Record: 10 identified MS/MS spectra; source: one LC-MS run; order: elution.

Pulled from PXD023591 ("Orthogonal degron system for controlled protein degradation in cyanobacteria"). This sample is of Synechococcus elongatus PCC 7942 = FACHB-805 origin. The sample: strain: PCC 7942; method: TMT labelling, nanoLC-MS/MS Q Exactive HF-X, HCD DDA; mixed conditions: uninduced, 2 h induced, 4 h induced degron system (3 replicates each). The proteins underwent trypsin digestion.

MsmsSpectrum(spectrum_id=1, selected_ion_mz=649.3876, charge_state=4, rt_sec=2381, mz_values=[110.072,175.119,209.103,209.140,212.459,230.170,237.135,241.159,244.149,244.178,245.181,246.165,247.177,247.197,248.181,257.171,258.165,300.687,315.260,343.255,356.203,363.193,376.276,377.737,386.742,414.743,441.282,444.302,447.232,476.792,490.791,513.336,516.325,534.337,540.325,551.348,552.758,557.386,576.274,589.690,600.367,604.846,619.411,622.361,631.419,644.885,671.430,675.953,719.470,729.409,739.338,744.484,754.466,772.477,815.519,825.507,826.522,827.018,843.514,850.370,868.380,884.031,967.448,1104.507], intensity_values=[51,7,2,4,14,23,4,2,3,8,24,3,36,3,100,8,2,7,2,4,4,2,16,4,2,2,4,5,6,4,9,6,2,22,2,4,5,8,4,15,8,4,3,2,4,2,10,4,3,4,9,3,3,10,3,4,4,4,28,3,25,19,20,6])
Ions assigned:
376.276 → y1
513.336 → y2
257.171 → y2 2+
600.367 → y3
300.687 → y3 2+
729.409 → y4
414.743 → y5 2+
619.411 → b7 2+
675.953 → b8 2+
719.470 → b9 2+
826.522 → b11 2+
551.348 → b11 3+
884.031 → b12 2+
589.690 → b12 3+
356.203 → y4-H2O 2+
644.885 → prec-H2O 4+
110.072 → imm H
230.170 → tag ion
827.018 → b11 2+ iso1
Top candidate: (tmt)-RNVK(tmt)PIALSVDDVESHK(tmt) (very high)
Share of listed intensity explained: 30%; Bond coverage: 9 of 16

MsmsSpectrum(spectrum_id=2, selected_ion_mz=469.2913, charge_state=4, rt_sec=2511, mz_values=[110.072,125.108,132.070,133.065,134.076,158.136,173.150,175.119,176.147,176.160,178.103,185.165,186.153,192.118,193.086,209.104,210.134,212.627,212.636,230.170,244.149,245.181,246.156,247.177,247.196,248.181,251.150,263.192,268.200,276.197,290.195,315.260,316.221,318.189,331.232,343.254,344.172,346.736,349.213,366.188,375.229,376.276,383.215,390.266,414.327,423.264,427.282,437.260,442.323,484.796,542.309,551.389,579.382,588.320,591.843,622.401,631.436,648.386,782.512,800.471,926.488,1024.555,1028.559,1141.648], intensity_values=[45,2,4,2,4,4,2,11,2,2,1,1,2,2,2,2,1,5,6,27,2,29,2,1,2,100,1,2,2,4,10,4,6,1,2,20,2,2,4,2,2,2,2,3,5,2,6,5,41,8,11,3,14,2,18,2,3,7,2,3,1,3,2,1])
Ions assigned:
175.119 → y1
246.156 → y2
383.215 → y3
427.282 → y5 2+
484.796 → y6 2+
542.309 → y7 2+
591.843 → y8 2+
648.386 → y9 2+
343.254 → b1
442.323 → b2
579.382 → b3
290.195 → b3 2+
346.736 → b4 2+
366.188 → y3-NH3
315.260 → a1
414.327 → a2
551.389 → a3
209.104 → internal-HA
251.150 → internal-HL
588.320 → internal-DDK(tmt)
110.072 → imm H
230.170 → tag ion
Top candidate: (tmt)-LVHLVDDK(tmt)IHAR (very high)
Share of listed intensity explained: 52%; Bond coverage: 10 of 11

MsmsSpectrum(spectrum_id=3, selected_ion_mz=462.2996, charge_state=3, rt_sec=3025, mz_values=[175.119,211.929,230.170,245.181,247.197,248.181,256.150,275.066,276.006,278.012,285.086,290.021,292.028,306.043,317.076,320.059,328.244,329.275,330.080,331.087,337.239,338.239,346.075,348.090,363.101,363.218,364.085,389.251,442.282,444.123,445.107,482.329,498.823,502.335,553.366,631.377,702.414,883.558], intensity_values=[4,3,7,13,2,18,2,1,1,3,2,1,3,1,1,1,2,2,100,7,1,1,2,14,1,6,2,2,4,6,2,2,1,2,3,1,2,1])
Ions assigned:
175.119 → y1
389.251 → y3
502.335 → y4
631.377 → y5
702.414 → y6
883.558 → b6
442.282 → b6 2+
498.823 → b7 2+
482.329 → b2-NH3
553.366 → b3-NH3
230.170 → tag ion
Top candidate: (tmt)-RLAIAEIITR (high)
Share of listed intensity explained: 13%; Bond coverage: 5 of 9

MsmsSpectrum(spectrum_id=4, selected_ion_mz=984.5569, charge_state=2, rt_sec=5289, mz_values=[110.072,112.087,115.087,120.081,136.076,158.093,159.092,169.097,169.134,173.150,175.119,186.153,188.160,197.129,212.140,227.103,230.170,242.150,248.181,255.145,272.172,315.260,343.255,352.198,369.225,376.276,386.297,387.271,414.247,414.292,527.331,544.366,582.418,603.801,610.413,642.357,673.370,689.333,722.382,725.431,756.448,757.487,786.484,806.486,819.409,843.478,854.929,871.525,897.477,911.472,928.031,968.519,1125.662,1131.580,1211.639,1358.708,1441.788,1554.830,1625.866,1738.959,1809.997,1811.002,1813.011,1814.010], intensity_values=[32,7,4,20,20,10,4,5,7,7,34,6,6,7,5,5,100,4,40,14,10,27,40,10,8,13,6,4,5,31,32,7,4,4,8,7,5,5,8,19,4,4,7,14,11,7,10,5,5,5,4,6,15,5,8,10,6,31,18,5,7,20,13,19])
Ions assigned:
175.119 → y1
272.172 → y2
414.247 → y4
527.331 → y5
642.357 → y6
1211.639 → y12
1358.708 → y13
1554.830 → y15
1625.866 → y16
343.255 → b1
414.292 → b2
610.413 → b4
757.487 → b5
871.525 → b7
1441.788 → b12
158.093 → y1-NH3
255.145 → y2-NH3
315.260 → a1
386.297 → a2
582.418 → a4
112.087 → imm R-NH3
120.081 → imm F
230.170 → tag ion
Top candidate: (tmt)-IAPVFGGVNLEDIAAPR (very high)
Share of listed intensity explained: 52%; Bond coverage: 10 of 16

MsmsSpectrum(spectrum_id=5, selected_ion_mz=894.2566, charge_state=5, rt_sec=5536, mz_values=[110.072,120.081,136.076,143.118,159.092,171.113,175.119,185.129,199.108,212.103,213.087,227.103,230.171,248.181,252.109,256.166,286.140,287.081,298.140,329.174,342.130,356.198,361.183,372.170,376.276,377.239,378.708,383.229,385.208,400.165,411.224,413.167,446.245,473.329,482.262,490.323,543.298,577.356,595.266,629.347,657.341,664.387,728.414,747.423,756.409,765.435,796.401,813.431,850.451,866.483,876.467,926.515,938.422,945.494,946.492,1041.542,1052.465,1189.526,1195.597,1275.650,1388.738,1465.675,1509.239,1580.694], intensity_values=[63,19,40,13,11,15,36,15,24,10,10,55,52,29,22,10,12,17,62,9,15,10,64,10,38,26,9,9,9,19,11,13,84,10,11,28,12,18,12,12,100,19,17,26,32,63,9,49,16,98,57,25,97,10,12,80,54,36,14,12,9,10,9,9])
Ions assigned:
175.119 → y1
361.183 → y3
938.422 → y8
1052.465 → y9
1189.526 → y10
595.266 → y10 2+
1465.675 → y12
1580.694 → y13
446.245 → b2
543.298 → b3
657.341 → b4
756.409 → b5
813.431 → b6
926.515 → b7
1041.542 → b8
796.401 → b6-NH3
629.347 → a4
728.414 → a5
143.118 → internal-GL-CO
171.113 → internal-GL
185.129 → internal-AL
199.108 → internal-TP
212.103 → internal-PN
213.087 → internal-DP
227.103 → internal-PE
252.109 → internal-HN
256.166 → internal-ALA
286.140 → internal-GLD
298.140 → internal-PEA
342.130 → internal-DPE
383.229 → internal-LATP
385.208 → internal-VGLD
411.224 → internal-PEAL
413.167 → internal-DPEA
482.262 → internal-PEALA
110.072 → imm H
136.076 → imm Y
230.171 → tag ion
Top candidate: (tmt)-TDPNVGLDPEALALATPPRDSVESLVDYLHNPTTYDGER (high)
Share of listed intensity explained: 67%; Bond coverage: 14 of 38

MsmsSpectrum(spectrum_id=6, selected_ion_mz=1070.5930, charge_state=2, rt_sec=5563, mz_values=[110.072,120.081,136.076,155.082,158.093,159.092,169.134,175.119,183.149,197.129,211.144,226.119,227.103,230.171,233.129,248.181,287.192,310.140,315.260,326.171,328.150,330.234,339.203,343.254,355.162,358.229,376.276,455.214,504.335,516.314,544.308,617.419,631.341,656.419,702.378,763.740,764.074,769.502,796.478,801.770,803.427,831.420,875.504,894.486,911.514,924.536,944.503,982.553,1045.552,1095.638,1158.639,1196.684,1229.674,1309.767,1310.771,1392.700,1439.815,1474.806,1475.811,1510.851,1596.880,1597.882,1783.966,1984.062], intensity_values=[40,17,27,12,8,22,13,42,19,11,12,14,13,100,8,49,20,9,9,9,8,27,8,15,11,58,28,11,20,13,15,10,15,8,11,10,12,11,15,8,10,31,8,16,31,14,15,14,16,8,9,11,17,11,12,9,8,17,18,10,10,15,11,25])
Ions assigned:
175.119 → y1
911.514 → y8
982.553 → y9
1095.638 → y10
1196.684 → y11
1309.767 → y12
1596.880 → y15
287.192 → b1
358.229 → b2
544.308 → b3
631.341 → b4
702.378 → b5
831.420 → b6
944.503 → b7
1045.552 → b8
1158.639 → b9
1229.674 → b10
158.093 → y1-NH3
894.486 → y8-NH3
330.234 → a2
516.314 → a3
803.427 → a6
226.119 → internal-APG
339.203 → internal-PLQ
159.092 → imm W
230.171 → tag ion
1310.771 → y12 iso1
1597.882 → y15 iso1
Top candidate: (tmt)-GAWSAELTLAPGPLQMLR (very high)
Share of listed intensity explained: 52%; Bond coverage: 11 of 17

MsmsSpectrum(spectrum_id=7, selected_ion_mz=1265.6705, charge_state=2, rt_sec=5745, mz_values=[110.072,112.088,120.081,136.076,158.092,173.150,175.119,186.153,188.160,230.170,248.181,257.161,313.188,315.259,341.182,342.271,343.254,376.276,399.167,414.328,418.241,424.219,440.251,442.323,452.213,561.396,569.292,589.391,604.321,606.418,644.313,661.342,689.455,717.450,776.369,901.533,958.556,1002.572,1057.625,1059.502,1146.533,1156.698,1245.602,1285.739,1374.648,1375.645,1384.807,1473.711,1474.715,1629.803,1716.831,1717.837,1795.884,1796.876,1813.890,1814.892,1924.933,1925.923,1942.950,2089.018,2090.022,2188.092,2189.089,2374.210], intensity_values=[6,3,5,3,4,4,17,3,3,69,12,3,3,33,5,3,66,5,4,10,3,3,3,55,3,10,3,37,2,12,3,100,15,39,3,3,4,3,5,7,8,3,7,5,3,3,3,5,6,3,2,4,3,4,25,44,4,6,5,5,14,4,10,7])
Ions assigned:
175.119 → y1
418.241 → y4
604.321 → y5
661.342 → y6
776.369 → y7
1059.502 → y9
1146.533 → y10
1245.602 → y11
1374.648 → y12
1473.711 → y13
1629.803 → y15
1716.831 → y16
1813.890 → y17
2089.018 → y19
2188.092 → y20
343.254 → b1
442.323 → b2
589.391 → b3
717.450 → b4
901.533 → b6
958.556 → b7
1057.625 → b8
1156.698 → b9
1285.739 → b10
1384.807 → b11
158.092 → y1-NH3
257.161 → y2-NH3
644.313 → y6-NH3
1795.884 → y17-H2O
1796.876 → y17-NH3
1924.933 → y18-NH3
315.259 → a1
414.328 → a2
561.396 → a3
689.455 → a4
341.182 → internal-PSGV
399.167 → internal-PWD
440.251 → internal-PSGVV
569.292 → internal-PSGVVE
112.088 → imm R-NH3
120.081 → imm F
230.170 → tag ion
1375.645 → y12 iso1
1474.715 → y13 iso1
1717.837 → y16 iso1
1814.892 → y17 iso1
1925.923 → y18-NH3 iso1
2189.089 → y20 iso1
Top candidate: (tmt)-IVFQPSGVVEVSPWDGWGSVR (very high)
Share of listed intensity explained: 88%; Bond coverage: 17 of 20

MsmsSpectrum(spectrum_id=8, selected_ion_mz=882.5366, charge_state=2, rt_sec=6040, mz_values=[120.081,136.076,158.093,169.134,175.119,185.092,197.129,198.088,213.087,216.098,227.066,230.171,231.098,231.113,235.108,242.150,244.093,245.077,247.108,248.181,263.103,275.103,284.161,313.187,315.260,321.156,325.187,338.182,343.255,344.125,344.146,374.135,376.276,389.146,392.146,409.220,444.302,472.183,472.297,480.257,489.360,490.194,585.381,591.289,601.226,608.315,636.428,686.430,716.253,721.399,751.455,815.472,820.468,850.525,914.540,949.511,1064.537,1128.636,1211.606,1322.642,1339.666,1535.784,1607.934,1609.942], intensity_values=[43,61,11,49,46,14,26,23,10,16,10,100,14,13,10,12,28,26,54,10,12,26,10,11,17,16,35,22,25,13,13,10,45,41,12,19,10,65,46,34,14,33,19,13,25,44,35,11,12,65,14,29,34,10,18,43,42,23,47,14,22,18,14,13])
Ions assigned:
376.276 → y1
489.360 → y2
636.428 → y3
751.455 → y4
850.525 → y5
343.255 → b1
472.297 → b2
585.381 → b3
686.430 → b4
815.472 → b5
914.540 → b6
1128.636 → b8
315.260 → a1
444.302 → a2
120.081 → imm F
230.171 → tag ion
Top candidate: (tmt)-LELTEVVDFLK(tmt) (very high)
Share of listed intensity explained: 27%; Bond coverage: 10 of 10

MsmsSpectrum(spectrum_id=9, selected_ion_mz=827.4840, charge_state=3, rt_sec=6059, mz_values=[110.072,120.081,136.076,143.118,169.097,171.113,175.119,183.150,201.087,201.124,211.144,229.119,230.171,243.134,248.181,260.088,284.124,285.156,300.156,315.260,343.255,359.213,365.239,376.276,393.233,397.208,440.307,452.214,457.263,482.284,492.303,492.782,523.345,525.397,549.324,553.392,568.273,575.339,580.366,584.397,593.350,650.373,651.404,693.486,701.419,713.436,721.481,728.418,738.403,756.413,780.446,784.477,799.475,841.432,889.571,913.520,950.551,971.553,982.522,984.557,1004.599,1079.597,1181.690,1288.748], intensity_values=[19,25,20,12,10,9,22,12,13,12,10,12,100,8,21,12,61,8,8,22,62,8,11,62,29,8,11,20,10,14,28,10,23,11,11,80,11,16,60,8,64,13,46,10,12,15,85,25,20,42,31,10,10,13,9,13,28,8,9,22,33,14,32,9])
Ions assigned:
376.276 → y1
523.345 → y2
580.366 → y3
651.404 → y4
780.446 → y5
950.551 → y7
1079.597 → y8
343.255 → b1
440.307 → b2
553.392 → b3
721.481 → b5
889.571 → b7
1004.599 → b8
1288.748 → b11
315.260 → a1
525.397 → a3
693.486 → a5
143.118 → internal-LG-CO
169.097 → internal-PA
171.113 → internal-LG
183.150 → internal-PI-CO
201.087 → internal-EA
201.124 → internal-DL-CO
211.144 → internal-PI
229.119 → internal-DL
243.134 → internal-LE
284.124 → internal-PAD
285.156 → internal-LGN
300.156 → internal-ADL
397.208 → internal-PADL
452.214 → internal-PAPAD
568.273 → internal-PADLGN
120.081 → imm F
230.171 → tag ion
Top candidate: (tmt)-IPIPAPADLGNLEGLEAGFK(tmt) (high)
Share of listed intensity explained: 63%; Bond coverage: 14 of 19

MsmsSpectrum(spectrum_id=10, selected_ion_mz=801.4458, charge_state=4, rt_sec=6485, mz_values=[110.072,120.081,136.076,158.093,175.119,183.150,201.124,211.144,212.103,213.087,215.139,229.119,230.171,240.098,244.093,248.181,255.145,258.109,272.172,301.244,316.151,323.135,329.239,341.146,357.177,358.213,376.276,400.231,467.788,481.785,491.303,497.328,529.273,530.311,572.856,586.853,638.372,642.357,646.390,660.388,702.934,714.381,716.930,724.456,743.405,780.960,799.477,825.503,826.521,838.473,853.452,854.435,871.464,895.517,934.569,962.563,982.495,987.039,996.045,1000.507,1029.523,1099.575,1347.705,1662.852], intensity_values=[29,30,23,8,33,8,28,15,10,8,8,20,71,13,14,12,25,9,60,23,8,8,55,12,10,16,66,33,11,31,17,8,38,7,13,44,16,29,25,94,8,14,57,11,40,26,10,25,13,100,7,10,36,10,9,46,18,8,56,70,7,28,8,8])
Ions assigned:
175.119 → y1
272.172 → y2
400.231 → y3
529.273 → y4
642.357 → y5
743.405 → y6
871.464 → y7
1000.507 → y8
1099.575 → y9
329.239 → b1
497.328 → b3
724.456 → b5
825.503 → b6
962.563 → b7
481.785 → b7 2+
530.311 → b8 2+
586.853 → b9 2+
660.388 → b10 2+
716.930 → b11 2+
780.960 → b12 2+
838.473 → b13 2+
996.045 → b16 2+
158.093 → y1-NH3
255.145 → y2-NH3
853.452 → y7-H2O
854.435 → y7-NH3
982.495 → y8-H2O
987.039 → b16-H2O 2+
301.244 → a1
934.569 → a7
183.150 → internal-PL-CO
201.124 → internal-LS
211.144 → internal-PL
215.139 → internal-TL
229.119 → internal-DL
240.098 → internal-EQ-H2O
244.093 → internal-QD
258.109 → internal-EQ
316.151 → internal-DLS
357.177 → internal-IQD
358.213 → internal-PLF
714.381 → internal-PLFIQD
110.072 → imm H
120.081 → imm F
230.171 → tag ion
Top candidate: (tmt)-VPALNTHPLFIQDLSDLVEQTLEQPR (high)
Share of listed intensity explained: 82%; Bond coverage: 21 of 25